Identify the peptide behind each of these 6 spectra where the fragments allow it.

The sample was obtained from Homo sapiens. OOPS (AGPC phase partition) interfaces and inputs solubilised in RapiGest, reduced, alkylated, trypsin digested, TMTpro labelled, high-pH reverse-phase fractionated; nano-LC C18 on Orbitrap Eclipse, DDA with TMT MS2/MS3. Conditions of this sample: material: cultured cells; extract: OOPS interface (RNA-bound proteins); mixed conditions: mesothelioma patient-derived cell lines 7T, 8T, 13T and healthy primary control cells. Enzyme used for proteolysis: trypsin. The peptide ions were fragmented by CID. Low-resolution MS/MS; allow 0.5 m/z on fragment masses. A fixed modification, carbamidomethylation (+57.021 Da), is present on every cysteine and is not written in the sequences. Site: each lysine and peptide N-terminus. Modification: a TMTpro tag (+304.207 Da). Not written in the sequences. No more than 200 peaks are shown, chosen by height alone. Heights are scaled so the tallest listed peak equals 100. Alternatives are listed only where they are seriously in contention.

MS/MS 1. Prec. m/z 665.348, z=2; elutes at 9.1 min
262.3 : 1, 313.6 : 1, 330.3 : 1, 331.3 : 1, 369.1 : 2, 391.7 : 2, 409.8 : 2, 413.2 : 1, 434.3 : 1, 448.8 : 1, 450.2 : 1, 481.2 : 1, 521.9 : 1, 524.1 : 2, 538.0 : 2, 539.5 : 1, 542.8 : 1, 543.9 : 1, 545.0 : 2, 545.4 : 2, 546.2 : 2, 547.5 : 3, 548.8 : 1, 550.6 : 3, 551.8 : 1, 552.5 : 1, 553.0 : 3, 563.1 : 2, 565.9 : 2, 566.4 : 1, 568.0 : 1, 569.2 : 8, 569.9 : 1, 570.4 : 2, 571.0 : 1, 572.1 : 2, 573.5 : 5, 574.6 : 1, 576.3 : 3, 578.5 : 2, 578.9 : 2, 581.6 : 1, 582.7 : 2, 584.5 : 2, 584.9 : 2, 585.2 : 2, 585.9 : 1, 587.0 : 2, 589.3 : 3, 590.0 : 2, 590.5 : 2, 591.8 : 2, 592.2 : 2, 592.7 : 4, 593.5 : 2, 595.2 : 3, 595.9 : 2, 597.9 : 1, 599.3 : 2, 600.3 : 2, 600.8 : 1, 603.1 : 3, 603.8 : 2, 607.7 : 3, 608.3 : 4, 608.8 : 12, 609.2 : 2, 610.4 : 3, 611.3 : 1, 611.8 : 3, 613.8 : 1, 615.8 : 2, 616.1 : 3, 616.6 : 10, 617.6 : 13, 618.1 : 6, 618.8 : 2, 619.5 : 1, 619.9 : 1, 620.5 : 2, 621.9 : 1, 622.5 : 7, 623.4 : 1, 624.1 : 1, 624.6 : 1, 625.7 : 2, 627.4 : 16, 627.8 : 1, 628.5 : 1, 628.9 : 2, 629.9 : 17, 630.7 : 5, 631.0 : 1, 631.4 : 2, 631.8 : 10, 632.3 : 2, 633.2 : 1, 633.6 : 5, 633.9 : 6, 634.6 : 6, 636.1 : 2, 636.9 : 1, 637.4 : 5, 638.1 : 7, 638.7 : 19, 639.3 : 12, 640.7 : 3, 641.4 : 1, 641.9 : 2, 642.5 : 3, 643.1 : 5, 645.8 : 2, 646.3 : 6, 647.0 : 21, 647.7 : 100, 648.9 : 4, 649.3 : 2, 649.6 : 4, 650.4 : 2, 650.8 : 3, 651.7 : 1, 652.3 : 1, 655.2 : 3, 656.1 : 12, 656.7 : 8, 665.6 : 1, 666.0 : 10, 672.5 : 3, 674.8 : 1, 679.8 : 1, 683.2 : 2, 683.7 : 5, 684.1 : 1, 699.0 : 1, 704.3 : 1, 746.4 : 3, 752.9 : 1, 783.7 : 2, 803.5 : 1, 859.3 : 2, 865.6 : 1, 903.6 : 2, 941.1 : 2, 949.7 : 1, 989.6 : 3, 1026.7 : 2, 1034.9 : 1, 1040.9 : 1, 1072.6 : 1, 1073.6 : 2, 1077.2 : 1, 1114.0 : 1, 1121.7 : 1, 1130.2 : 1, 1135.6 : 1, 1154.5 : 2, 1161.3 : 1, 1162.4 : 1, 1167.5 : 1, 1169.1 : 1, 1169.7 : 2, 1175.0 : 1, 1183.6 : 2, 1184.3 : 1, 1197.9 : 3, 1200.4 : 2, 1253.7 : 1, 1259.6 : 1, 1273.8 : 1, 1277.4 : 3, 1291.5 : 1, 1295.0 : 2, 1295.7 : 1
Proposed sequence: no peptide assigned

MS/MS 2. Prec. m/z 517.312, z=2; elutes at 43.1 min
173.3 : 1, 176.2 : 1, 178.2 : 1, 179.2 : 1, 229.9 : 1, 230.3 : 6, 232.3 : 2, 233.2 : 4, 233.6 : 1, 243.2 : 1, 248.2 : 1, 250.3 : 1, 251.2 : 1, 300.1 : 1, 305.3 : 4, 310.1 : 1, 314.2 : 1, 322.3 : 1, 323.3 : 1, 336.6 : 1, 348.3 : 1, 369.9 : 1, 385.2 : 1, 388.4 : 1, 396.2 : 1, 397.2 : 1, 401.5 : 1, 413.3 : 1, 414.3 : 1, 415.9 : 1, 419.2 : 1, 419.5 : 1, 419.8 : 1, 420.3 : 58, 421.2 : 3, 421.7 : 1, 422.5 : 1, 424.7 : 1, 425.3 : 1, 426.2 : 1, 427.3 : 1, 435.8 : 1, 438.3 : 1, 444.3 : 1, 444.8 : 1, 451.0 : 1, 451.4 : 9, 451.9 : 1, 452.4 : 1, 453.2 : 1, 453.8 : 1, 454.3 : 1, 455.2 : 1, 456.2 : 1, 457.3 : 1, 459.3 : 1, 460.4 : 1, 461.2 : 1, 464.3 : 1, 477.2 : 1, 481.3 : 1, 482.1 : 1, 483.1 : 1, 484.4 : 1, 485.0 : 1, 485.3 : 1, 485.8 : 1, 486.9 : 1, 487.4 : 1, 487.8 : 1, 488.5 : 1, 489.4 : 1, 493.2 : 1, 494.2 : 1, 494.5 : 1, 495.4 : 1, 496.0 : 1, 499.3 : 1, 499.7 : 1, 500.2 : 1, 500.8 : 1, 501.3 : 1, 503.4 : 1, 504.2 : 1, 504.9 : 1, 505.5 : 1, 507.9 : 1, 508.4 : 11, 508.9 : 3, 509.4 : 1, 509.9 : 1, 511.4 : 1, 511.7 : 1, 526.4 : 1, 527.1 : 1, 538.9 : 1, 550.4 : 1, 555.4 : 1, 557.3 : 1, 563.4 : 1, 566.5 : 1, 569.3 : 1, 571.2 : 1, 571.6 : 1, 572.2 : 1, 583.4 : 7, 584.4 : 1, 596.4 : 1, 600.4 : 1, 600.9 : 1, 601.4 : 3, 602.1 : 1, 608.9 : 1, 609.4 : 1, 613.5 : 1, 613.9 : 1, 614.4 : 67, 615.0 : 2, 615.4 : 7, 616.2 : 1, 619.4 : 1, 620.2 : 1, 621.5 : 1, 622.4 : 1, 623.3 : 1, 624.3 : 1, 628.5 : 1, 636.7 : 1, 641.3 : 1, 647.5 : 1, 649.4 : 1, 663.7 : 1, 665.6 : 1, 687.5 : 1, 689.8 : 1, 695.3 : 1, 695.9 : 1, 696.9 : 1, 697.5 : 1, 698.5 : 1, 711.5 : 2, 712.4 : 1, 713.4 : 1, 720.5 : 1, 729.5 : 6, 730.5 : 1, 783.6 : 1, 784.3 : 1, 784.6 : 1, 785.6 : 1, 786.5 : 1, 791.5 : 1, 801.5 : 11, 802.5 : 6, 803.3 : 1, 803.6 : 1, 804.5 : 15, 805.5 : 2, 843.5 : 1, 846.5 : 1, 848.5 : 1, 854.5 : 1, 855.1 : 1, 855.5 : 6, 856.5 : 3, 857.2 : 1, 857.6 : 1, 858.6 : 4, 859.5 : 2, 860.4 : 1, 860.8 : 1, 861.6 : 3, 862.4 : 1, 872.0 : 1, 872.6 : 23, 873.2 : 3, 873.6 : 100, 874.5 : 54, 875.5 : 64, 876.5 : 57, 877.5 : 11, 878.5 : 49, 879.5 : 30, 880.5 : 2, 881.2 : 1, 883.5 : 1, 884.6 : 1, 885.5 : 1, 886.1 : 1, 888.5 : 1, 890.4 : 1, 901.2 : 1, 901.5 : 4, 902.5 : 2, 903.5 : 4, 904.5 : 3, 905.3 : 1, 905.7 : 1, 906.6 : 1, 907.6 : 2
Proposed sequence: no confident match

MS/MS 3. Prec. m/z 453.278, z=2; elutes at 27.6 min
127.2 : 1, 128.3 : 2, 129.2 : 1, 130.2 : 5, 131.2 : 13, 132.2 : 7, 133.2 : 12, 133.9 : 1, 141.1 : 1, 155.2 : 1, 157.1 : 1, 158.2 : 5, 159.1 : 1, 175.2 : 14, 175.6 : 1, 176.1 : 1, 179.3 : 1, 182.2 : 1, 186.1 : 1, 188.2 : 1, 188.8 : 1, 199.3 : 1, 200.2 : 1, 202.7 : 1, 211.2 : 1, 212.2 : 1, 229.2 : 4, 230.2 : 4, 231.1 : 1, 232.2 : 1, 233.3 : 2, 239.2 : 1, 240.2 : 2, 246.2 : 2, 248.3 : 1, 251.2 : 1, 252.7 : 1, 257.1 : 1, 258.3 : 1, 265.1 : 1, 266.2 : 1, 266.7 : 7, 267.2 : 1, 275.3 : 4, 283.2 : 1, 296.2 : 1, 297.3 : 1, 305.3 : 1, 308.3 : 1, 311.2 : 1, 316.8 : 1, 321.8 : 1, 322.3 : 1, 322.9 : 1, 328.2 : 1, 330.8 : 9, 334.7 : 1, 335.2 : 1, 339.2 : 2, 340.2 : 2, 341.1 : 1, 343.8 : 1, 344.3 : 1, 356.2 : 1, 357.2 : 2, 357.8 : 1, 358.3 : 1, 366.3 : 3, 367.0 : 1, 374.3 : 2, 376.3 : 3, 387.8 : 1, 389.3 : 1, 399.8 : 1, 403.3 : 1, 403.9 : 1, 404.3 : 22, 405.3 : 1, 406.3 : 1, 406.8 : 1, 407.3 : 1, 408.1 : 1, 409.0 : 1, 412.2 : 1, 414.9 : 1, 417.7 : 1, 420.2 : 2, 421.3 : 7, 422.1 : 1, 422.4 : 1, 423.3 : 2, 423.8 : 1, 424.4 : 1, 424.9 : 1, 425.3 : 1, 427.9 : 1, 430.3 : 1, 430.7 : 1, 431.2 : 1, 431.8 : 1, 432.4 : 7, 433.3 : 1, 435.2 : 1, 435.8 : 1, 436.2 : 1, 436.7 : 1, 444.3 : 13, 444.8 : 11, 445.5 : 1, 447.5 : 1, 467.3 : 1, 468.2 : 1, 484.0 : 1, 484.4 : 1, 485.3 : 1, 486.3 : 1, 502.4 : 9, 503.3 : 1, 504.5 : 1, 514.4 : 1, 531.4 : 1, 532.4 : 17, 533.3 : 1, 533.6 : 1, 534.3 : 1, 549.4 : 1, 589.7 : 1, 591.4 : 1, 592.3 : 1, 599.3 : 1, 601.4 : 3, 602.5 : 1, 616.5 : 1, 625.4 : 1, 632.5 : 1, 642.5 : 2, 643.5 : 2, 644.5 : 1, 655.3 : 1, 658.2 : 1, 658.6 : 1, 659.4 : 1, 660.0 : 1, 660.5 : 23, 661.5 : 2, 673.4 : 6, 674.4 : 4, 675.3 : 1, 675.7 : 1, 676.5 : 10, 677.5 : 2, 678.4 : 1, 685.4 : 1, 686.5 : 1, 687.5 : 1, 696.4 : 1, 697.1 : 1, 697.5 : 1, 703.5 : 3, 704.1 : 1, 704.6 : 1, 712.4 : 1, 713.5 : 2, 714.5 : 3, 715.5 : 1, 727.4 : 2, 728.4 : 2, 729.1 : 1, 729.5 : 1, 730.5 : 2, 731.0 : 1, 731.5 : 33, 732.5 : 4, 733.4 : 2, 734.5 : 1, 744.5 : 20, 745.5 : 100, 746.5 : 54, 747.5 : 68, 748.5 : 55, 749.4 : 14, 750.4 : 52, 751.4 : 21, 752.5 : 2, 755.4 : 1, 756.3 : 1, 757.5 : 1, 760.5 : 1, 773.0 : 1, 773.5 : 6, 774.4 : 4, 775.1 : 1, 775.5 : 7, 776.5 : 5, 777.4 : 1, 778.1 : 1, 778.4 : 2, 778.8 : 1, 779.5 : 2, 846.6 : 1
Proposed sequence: not identified

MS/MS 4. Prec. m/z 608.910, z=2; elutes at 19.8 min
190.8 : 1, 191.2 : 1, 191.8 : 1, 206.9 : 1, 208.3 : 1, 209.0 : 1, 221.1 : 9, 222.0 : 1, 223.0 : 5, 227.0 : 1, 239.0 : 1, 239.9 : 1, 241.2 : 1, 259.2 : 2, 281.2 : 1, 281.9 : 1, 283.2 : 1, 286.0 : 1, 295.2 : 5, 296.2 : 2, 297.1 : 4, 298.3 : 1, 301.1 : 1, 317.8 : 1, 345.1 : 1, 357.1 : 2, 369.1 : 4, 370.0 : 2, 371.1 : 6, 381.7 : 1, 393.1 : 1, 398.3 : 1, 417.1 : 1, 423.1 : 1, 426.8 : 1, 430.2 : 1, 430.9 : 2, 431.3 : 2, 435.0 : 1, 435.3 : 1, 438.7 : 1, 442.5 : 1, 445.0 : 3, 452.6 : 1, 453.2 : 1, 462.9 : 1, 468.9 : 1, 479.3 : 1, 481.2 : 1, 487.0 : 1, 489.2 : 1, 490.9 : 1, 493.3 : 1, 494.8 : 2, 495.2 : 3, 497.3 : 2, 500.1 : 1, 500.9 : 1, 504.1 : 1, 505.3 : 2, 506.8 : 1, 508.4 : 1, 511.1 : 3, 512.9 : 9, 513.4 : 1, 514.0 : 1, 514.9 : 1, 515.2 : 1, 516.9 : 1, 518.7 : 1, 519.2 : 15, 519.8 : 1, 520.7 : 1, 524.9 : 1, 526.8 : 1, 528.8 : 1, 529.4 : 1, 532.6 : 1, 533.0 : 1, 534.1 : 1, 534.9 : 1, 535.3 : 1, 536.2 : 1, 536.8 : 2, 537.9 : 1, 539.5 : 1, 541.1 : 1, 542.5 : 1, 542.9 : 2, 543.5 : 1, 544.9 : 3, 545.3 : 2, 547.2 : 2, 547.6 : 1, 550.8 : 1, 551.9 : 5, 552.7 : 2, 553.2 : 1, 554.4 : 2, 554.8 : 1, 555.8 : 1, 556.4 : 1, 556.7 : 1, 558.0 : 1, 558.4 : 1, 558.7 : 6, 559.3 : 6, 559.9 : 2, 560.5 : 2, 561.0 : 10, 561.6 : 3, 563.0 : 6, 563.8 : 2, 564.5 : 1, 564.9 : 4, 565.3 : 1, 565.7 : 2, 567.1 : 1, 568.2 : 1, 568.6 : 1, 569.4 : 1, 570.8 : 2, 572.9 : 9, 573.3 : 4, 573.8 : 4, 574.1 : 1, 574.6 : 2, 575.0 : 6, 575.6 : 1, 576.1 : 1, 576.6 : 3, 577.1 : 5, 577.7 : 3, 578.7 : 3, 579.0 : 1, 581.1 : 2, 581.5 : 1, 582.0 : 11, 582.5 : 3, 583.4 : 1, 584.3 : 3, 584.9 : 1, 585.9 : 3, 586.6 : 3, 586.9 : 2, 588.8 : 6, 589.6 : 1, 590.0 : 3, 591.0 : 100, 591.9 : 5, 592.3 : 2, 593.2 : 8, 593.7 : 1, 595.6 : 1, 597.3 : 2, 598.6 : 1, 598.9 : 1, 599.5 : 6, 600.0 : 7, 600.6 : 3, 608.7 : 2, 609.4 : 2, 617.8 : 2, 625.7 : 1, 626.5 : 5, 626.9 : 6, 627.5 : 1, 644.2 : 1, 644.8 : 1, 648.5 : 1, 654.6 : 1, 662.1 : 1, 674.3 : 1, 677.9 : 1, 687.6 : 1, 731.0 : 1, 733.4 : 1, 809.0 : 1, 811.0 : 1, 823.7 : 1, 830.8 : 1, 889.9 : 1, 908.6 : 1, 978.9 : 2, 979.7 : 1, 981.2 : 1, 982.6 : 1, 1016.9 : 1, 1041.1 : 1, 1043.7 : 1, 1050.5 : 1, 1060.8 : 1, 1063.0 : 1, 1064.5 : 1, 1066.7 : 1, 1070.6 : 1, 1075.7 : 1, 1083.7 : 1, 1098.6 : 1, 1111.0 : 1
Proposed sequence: no reliable match

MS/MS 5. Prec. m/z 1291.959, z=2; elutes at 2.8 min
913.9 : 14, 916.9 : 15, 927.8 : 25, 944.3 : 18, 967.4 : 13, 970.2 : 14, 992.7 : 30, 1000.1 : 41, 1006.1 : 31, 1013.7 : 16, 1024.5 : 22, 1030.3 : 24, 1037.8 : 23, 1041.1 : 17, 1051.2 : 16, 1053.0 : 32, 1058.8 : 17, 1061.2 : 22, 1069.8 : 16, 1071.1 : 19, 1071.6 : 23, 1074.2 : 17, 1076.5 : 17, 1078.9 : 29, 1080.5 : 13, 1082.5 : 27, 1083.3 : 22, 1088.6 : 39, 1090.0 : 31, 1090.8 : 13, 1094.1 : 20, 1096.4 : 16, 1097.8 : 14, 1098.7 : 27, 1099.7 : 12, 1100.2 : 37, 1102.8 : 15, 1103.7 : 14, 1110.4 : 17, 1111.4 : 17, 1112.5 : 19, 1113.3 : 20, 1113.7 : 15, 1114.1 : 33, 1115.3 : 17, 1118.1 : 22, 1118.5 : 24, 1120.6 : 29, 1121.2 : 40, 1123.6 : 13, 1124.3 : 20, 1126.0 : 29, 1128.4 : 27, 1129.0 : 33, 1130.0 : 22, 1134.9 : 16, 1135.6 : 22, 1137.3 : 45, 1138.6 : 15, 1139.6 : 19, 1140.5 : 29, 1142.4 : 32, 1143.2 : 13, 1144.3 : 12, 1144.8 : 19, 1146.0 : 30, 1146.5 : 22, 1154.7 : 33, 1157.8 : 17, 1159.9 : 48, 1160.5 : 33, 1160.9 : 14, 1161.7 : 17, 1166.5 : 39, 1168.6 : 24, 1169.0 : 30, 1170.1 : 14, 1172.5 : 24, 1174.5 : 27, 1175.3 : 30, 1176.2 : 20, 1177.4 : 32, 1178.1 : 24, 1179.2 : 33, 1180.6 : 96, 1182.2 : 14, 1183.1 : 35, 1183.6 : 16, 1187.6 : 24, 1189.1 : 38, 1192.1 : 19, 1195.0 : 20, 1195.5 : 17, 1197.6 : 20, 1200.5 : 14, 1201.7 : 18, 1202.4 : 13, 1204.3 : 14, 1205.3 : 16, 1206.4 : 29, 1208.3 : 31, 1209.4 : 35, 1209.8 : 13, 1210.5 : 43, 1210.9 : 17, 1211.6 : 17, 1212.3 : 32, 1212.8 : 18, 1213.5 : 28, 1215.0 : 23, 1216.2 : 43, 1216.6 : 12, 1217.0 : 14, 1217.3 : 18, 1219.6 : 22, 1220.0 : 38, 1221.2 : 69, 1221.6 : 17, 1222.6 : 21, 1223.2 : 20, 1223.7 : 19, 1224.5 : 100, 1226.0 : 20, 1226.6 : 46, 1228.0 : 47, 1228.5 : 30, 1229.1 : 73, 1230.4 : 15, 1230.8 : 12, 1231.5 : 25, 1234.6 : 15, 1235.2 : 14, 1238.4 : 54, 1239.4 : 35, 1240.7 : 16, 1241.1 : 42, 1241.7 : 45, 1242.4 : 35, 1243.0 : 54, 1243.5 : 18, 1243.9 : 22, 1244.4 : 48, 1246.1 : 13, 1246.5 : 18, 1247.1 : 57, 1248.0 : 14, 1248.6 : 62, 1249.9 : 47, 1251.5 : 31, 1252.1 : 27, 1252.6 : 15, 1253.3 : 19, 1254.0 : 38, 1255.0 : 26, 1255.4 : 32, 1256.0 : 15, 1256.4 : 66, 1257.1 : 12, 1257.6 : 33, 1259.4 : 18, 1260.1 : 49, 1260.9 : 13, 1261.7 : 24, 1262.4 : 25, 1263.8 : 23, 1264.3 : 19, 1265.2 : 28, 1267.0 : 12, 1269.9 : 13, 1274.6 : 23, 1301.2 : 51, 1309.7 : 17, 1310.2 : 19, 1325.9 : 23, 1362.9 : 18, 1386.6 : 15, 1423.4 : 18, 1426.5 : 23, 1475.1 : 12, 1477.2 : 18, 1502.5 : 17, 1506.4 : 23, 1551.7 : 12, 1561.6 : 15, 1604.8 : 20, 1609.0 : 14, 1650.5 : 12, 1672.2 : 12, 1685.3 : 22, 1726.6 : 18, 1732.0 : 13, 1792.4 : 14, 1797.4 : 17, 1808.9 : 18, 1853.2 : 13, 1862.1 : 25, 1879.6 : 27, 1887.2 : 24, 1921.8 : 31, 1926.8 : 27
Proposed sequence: unassigned

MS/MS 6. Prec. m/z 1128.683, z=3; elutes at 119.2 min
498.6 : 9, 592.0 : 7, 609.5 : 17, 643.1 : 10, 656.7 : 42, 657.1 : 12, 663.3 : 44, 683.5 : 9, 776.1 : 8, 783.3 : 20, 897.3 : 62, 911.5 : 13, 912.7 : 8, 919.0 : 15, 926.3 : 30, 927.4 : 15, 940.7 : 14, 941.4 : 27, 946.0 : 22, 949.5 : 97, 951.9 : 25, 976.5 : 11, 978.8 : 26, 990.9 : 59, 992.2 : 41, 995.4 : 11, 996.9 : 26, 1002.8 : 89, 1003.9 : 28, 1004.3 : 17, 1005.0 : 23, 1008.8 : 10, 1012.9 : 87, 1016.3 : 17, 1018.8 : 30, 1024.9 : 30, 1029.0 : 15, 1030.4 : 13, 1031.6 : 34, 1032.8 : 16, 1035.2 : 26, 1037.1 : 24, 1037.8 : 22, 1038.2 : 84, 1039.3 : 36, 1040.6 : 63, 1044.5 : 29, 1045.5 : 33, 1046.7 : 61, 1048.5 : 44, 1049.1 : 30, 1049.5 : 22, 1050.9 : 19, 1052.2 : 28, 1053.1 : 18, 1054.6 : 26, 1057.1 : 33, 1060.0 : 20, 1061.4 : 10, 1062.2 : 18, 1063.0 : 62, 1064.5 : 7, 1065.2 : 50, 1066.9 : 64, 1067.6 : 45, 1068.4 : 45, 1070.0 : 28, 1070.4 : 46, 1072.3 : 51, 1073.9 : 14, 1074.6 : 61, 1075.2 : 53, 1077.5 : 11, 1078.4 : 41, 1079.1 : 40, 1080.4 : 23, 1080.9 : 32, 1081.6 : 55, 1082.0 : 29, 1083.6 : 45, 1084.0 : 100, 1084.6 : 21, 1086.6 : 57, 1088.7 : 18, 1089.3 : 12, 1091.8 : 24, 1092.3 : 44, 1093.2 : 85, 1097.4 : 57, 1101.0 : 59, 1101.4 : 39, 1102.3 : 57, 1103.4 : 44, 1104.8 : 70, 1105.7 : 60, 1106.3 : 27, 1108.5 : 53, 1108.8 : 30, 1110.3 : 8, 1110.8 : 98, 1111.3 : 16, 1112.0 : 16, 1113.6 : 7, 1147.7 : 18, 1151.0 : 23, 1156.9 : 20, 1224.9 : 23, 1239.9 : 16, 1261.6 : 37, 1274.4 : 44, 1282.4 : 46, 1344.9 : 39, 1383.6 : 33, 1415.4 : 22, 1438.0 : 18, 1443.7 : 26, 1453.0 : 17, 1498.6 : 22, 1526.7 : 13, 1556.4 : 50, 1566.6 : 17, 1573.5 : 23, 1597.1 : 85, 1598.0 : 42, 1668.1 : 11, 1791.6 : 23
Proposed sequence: no peptide assigned